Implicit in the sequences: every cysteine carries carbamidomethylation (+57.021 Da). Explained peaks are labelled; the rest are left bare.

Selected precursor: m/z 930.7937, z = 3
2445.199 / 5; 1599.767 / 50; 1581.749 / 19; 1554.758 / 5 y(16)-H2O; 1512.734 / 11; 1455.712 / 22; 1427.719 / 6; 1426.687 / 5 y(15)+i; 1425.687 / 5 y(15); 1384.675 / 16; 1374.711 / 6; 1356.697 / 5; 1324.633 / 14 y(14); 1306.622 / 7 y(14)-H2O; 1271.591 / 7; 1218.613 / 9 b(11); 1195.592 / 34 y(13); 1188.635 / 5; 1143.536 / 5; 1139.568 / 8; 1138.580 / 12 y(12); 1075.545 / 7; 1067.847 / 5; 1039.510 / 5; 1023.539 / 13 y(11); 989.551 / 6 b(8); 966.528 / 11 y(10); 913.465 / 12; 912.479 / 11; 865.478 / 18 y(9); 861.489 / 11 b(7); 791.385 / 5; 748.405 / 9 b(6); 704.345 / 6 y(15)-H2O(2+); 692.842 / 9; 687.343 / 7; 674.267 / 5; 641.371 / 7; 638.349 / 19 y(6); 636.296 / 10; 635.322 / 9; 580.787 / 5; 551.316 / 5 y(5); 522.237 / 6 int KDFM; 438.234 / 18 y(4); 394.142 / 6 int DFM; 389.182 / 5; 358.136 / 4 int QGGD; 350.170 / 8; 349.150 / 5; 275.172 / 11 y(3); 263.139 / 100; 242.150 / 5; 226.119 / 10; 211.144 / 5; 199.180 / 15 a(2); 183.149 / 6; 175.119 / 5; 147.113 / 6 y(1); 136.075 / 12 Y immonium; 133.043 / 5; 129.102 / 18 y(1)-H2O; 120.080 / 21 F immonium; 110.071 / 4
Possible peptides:
1) IIKDFMIQGGDFTEGN[Deamidated]GTGGISIYGAK (near certain)
PTMs: deamidation on N16
Formula: C124H192N30O41S
Mass error: +0.4 ppm
Share of listed intensity explained: 42%
Bond coverage: 16 of 26
Order taken from the database: I1-M6, G9-D11, G19-I21, G25-A26

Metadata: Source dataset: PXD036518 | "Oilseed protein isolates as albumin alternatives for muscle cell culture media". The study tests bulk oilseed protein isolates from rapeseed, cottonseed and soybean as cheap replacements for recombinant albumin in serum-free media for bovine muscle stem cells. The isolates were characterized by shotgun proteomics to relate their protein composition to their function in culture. Alkaline extraction (pH 12.5), acid precipitation (pH 4.5), resolubilization at pH 7.2, 3 kDa ultrafiltration; DTT/IAA, S-trap trypsin digestion; nanoLC C18 100-min gradient, Orbitrap Exploris 480 DDA. Sample conditions: organism: Brassica napus; material: rapeseed protein isolate; extract: alkaline extraction, acid precipitation, soluble at pH 7.2, ultrafiltration 3 kDa. Proteins were cut into peptides with trypsin. Mass spectrometer: Orbitrap Exploris 480. Fragmentation method: HCD.